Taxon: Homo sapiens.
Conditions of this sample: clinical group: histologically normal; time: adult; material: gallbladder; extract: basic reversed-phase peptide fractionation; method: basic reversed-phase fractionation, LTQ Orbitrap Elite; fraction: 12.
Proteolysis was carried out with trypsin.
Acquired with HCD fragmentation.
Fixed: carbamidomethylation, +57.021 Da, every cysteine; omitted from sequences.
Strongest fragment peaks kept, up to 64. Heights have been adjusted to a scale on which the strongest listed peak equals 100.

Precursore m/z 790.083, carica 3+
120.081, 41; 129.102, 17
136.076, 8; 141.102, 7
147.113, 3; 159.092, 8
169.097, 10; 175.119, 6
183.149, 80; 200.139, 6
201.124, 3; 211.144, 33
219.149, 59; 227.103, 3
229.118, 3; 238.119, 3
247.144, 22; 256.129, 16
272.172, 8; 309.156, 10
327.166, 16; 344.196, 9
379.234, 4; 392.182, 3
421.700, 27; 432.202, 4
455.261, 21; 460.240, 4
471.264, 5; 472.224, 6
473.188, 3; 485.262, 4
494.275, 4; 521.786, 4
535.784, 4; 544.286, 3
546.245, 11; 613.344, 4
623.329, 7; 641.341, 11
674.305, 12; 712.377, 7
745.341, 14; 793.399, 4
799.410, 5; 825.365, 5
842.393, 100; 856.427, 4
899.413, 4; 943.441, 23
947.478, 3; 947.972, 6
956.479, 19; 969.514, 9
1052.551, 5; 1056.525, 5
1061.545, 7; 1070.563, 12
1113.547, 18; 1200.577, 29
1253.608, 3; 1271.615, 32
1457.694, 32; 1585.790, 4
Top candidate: FVPLPASAKWASGLTPAQNCPR (very high)
Modifications: only the fixed ones
Bonds covered: 17 of 21
Protein: Tapasin (TAPBP, O15533)
Residues: 96-117
Organism: Homo sapiens
Neutral mass: 2367.227 Da
Order not shown by the fragments: F1-V2, P5-A8
Peak identities: immonium F 120.081, int(PA-CO) 141.102, immonium W 159.092, int(PA) 169.097, y1 175.119, int(PL-CO) 183.149, int(AK) 200.139, int(PL) 211.144, a2 219.149, int(PAS-H2O) 238.119, b2 247.144, int(PAS) 256.129, y2 272.172, int(PASA) 327.166, b3 344.196, int(PLPA) 379.234, y7++ 421.700, y3 432.202, int(PASAK) 455.261, y8++ 472.224, y4 546.245, int(PASAKW) 641.341, y5 674.305, y6 745.341, y14++ 793.399, y7-NH3 825.365, y7 842.393, y8 943.441, y18-H2O++ 947.478, y18-NH3++ 947.972, y18++ 956.479, y9 1056.525, y20++ 1061.545, y10 1113.547, y11 1200.577, y12-H2O 1253.608, y12 1271.615, y13 1457.694, y14 1585.790